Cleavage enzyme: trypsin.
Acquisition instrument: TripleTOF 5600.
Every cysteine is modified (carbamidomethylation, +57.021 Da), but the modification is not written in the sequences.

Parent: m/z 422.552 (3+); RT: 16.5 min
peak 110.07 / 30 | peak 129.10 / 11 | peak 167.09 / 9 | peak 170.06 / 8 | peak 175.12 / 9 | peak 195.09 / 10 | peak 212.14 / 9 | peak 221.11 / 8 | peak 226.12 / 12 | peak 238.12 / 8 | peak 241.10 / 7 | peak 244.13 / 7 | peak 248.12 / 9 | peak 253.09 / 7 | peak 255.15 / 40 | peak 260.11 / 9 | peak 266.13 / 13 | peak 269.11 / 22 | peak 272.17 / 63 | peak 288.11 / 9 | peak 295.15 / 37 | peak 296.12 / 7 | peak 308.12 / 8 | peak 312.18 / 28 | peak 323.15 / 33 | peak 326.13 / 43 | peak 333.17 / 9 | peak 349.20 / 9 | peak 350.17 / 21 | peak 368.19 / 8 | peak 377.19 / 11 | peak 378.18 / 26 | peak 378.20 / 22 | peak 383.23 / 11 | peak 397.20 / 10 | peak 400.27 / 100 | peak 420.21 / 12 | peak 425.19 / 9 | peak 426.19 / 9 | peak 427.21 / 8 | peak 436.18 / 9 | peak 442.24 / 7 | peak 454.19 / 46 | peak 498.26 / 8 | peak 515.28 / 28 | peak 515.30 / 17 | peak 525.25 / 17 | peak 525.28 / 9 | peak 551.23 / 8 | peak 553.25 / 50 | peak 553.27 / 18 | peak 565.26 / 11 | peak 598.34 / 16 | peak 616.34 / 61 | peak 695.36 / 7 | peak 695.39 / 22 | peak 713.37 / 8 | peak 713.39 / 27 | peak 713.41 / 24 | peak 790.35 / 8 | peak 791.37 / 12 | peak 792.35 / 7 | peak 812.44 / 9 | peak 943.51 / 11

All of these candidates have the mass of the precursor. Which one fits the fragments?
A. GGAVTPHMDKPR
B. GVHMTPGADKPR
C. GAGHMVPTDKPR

C, which is GAGHMVPTDKPR.

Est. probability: 0.98
Fragment matches: 110.07 is immonium H, 167.09 is int GH-CO, 175.12 is y1, 195.09 is int GH, 244.13 is int DK, 255.15 is y2-NH3, 266.13 is int AGH, 272.17 is y2, 295.15 is a4, 323.15 is b4, 326.13 is int GHM, 383.23 is y3-NH3, 400.27 is y3, 426.19 is a5, 436.18 is b5-H2O, 454.19 is b5, 498.26 is y4-NH3, 515.30 is y4, 553.25 is b6, 598.34 is y5-H2O, 616.34 is y5, 695.39 is y6-H2O, 713.39 is y6, 943.51 is y8